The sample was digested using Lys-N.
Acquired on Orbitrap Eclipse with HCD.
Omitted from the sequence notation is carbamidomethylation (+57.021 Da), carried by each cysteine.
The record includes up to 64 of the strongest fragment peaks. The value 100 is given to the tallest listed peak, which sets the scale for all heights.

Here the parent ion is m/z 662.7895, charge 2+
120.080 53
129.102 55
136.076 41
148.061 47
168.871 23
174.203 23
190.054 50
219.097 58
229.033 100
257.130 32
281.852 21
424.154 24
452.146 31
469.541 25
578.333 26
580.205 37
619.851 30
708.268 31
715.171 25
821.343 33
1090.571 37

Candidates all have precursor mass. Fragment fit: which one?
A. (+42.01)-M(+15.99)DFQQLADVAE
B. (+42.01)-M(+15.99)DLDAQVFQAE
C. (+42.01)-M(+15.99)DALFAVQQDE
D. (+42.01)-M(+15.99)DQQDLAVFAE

Candidate A. Compare the matched b and y ions: 7 for A, 3 for B, 2 for C and 3 for D.

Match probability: 0.99
Annotation:
immonium F	120.080
y1	148.061
b1	190.054
y2	219.097
a3	424.154
b3	452.146
b4	580.205
b5	708.268
b6	821.343